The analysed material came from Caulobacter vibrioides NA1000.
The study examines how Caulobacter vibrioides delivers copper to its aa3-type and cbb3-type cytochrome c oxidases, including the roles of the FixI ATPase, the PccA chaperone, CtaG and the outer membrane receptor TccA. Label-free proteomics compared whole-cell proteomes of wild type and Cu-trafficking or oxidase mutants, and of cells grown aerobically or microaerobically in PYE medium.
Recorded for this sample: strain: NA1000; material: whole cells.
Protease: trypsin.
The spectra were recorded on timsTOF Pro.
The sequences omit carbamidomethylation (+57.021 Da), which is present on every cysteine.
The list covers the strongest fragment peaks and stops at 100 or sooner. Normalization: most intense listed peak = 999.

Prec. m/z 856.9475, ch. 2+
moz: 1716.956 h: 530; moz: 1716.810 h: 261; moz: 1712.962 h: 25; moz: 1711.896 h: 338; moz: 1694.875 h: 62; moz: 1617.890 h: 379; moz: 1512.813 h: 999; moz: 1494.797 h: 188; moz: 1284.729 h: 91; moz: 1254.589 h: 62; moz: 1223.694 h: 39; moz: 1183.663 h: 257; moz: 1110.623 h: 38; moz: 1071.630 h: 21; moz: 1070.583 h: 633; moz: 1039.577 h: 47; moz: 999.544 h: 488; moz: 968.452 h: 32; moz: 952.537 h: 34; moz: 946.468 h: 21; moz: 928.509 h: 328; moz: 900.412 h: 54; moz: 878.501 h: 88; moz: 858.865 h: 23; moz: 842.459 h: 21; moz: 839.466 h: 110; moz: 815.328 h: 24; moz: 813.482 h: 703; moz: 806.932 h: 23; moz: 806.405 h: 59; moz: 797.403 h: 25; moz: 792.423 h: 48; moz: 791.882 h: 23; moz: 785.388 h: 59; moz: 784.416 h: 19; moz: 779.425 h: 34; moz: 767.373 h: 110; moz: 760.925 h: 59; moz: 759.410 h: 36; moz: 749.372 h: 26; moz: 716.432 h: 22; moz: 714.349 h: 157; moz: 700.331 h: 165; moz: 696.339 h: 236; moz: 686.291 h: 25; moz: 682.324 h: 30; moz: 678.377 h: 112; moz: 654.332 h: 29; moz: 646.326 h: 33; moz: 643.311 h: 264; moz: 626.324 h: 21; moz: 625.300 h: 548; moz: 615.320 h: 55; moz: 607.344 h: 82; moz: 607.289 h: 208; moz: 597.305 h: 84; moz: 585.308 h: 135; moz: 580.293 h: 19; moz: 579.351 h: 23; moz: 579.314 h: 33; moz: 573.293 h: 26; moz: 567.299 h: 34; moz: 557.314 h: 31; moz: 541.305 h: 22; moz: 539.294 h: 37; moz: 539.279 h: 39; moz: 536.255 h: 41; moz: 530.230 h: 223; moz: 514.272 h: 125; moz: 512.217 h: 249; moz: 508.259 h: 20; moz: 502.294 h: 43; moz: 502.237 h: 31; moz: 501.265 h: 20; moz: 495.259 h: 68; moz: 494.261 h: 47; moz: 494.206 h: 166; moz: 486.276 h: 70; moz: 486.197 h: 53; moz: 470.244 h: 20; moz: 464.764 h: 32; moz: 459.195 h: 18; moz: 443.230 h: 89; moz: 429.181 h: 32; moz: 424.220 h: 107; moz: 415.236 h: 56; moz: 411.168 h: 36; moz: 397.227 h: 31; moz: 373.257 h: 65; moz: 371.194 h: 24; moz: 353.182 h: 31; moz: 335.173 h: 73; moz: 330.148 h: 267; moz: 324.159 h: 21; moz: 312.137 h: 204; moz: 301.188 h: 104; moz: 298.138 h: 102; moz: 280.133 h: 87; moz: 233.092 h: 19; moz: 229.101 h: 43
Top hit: EAPMTIAADPTLEVVR (very high, 99%)
PTMs: none | Calculated monoisotopic mass: 1711.8815 Da | Bonds covered: 12 of 15 | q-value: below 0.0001 | Species: Caulobacter vibrioides | Order not fixed by the main ion series: T11-L12, V14-R16
Ions assigned:
1512.813	y14
813.482	y7
1070.583	y10
625.300	b6-H2O
999.544	y9
928.509	y8
330.148	internal PMT
643.311	b6
1183.663	y11
512.217	b5-H2O
696.339	b7-H2O
530.230	b5
312.137	internal PMT-H2O
1494.797	y14-H2O
714.349	b7
585.308	internal PMTIAA
514.272	internal PMTIA
767.373	b8-H2O
298.138	b3
1284.729	y12
443.230	internal PMTI
280.133	b3-H2O
373.257	y3
785.388	b8
615.320	a6
900.412	b9
792.423	y15^2+
229.101	internal PM
502.294	y4
411.168	b4-H2O
429.181	b4
464.764	y8^2+
371.194	internal IAAD
716.432	y6